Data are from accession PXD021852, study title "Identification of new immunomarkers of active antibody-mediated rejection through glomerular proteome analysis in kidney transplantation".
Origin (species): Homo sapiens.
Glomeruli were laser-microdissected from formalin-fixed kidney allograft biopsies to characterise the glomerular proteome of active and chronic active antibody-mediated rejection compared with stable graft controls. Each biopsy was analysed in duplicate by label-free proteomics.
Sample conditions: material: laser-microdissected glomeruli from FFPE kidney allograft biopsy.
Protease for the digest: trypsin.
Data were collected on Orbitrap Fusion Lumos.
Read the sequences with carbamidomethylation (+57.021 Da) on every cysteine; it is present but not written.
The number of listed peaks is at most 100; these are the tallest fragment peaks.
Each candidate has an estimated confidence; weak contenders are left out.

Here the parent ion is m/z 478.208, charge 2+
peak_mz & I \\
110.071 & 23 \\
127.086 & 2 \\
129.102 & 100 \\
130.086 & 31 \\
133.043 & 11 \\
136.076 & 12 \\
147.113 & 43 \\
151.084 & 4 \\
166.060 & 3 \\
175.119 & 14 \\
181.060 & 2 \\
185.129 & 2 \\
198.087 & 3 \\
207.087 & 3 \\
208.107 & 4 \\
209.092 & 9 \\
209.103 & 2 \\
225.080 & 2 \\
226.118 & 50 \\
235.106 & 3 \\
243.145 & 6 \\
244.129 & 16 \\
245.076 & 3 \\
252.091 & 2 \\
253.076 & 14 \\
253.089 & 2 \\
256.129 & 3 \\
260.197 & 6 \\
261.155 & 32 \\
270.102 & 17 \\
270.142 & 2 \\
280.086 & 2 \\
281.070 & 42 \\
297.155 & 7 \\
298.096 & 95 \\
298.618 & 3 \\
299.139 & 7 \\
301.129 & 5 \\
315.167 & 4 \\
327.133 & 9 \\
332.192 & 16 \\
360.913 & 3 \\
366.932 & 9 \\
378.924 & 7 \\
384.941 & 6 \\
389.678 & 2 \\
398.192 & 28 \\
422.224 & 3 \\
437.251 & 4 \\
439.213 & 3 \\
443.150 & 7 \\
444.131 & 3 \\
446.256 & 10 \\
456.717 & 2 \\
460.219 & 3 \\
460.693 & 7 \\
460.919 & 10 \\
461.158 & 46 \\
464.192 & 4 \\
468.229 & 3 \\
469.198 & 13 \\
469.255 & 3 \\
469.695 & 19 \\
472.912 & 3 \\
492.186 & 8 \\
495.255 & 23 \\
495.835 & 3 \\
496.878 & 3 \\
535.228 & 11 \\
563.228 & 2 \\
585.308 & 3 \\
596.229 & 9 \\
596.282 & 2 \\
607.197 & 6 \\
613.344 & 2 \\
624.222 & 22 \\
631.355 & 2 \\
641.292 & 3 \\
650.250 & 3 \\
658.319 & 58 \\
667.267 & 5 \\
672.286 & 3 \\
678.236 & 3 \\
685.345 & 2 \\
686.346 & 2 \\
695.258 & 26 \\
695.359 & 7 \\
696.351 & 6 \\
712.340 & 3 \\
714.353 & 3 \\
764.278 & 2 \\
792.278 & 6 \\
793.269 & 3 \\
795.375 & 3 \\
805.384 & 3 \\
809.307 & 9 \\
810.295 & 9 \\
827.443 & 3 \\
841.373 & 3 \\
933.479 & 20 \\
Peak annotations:
y1 +K	147.113
y2 +N	261.155
y3 +A	332.192
y4 +Y	495.255
y5 +Y	658.319
y6 +H	795.375
y6^2	398.192
b2 +CH	298.096
b3 +Y	461.158
b4 +Y	624.222
b5 +A	695.258
b6 +N	809.307
y1-H2O	129.102
y1-NH3	130.086
y2-H2O	243.145
y2-NH3	244.129
y3-NH3	315.167
y5-NH3	641.292
y6-NH3^2	389.678
b2-H2O	280.086
b3-H2O	443.150
b6-NH3	792.278
a1	133.043
a2	270.102
a4	596.229
a5	667.267
prec-H2O^2	469.198
prec-NH3^2	469.695
YA internal	235.106
YY-CO internal	299.139
HY internal	301.129
YY internal	327.133
HYY internal	464.192
HYYA internal	535.228
imm(H)	110.071
imm(Y)	136.076
Ranking:
1. CHYYANK	99%
Theoretical neutral mass: 954.4018 Da | Intensity explained: 66% | Bond coverage: 6 of 6 | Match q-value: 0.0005 | Protein match: Collagen alpha-2(IV) chain (COL4A2, P08572) | Protein's organism: Homo sapiens | Neutral mass: 954.401 Da | Peptide ends: one end was not made by the enzyme | Stretches of unproven order: none